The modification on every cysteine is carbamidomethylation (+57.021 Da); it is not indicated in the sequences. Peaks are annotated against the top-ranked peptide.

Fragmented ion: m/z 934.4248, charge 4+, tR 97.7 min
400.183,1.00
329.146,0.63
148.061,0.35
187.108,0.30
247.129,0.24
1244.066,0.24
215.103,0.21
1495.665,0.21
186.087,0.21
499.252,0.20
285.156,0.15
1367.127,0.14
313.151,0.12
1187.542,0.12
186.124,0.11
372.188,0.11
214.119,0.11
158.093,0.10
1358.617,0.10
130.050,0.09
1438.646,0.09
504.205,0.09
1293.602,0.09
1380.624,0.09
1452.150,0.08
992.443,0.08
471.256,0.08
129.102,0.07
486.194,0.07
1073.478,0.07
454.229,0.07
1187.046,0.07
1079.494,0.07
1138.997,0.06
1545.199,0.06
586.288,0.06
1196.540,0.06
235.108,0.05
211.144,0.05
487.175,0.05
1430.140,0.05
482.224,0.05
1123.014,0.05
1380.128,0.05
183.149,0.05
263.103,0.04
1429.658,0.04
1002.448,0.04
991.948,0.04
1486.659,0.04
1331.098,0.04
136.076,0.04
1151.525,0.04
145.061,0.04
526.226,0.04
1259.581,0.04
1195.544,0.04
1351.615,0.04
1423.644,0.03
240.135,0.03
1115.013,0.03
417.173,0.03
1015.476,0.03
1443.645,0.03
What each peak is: y1-H2O = 130.050; immonium Y = 136.076; int(SG) = 145.061; y1 = 148.061; int(NA-CO) = 158.093; int(PL-CO) = 183.149; int(NA) = 186.087; int(VN-CO) = 186.124; a2 = 187.108; int(PL) = 211.144; int(VN) = 214.119; b2 = 215.103; int(YA) = 235.108; y2 = 247.129; int(VNA) = 285.156; int(NTP) = 313.151; b3 = 329.146; a4 = 372.188; b4 = 400.183; a5 = 471.256; b5-NH3 = 482.224; b5 = 499.252; b6 = 586.288; b11 = 1002.448; y20 2+ = 1079.494; y21 2+ = 1115.013; y22-H2O 2+ = 1187.542; y22 2+ = 1196.540; y25-NH3 2+ = 1358.617; y25 2+ = 1367.127
Interpretation: DVNAVSGSGNTPLMYACAGGHEECVRALLESGANVE (confidence 0.90)
Chemical formula: C153H244N46O57S3; Calculated mass: 3733.6771 Da; Explained intensity: 69%; Backbone bonds with an ion: 11 of 35; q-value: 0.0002; From protein: Ankyrin repeat domain-containing protein 17 isoform X1 (LOC113496677, A0A7E5VUF2); Protein positions: 288-323; Order taken from the database: D1-V2, G7-T11, P12-M14, C17-N34

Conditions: The sample material stems from Trichoplusia ni. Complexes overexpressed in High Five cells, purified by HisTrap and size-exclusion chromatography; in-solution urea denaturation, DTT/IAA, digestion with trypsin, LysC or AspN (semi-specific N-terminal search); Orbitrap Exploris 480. Sample conditions: strain: High Five cells; material: purified recombinant human UBR4/KCMF1/CALM1 complex with copurified insect proteins; extract: HisTrap affinity and size-exclusion purification. Proteins were cut into peptides with Asp-N. The instrument in this experiment was Orbitrap Exploris 480; ions were fragmented by HCD.